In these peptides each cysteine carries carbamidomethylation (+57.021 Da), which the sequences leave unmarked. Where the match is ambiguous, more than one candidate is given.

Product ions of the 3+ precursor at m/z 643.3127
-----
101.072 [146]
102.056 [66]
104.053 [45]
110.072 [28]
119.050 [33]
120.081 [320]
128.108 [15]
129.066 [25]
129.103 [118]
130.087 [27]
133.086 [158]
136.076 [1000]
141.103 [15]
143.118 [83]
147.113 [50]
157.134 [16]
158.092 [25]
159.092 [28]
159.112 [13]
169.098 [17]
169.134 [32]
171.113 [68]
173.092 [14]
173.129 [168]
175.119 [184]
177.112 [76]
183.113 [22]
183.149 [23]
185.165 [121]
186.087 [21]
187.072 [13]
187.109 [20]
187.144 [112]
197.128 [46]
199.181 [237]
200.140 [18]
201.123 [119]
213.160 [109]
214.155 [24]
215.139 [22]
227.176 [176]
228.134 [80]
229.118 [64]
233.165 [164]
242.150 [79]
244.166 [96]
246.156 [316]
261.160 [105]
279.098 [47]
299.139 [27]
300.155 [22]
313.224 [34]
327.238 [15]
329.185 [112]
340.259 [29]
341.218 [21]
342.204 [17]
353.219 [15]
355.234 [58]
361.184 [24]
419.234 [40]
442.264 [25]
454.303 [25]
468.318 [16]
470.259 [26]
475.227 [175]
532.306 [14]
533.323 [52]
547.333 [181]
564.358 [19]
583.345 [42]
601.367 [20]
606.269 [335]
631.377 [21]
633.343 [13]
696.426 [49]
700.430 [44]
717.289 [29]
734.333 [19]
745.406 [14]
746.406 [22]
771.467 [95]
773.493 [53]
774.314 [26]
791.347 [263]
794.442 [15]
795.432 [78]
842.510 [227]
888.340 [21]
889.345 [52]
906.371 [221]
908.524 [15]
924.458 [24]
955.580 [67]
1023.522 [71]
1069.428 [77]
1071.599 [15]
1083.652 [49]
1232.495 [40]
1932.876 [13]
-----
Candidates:
  ILLGAVEYYDGQMNDAR | 99%
Error: +0.9 ppm; Matched intensity: 55%; Bonds covered: 13 of 16; Source protein: Glycerol-3-phosphate dehydrogenase (Tb11.02.5280, Q384S7); Protein's organism: Trypanosoma brucei; Precursor neutral mass: 1926.916 Da
Ion assignments: 101.072 [Imm-Q]; 102.056 [Imm-E]; 104.053 [Imm-M]; 129.066 [internal-GA]; 136.076 [Imm-Y]; 143.118 [internal-LG-28]; 158.092 [y1-17]; 171.113 [internal-LG]; 175.119 [y1]; 186.087 [internal-GQ]; 187.072 [internal-DA]; 199.181 [a2]; 201.123 [internal-VE-28]; 227.176 [b2]; 228.134 [internal-GAV]; 229.118 [internal-VE]; 242.150 [internal-LGA]; 246.156 [y2]; 279.098 [internal-YD]; 300.155 [internal-AVE]; 340.259 [b3]; 341.218 [internal-LGAV]; 355.234 [internal-LLGA]; 361.184 [y3]; 468.318 [b5]; 475.227 [y4]; 606.269 [y5]; 696.426 [b7]; 717.289 [y6-17]; 734.333 [y6]; 774.314 [y7-17]; 791.347 [y7]; 889.345 [y8-17]; 906.371 [y8]; 1069.428 [y9]; 1232.495 [y10]

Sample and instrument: Biological source: Trypanosoma brucei. Sample details: material: cells; time: bloodstream form. Cleavage enzyme: trypsin. Data were collected on Q Exactive. Peaks come from MaxQuant's processed lists, in which most multiply charged fragments are given as 1+.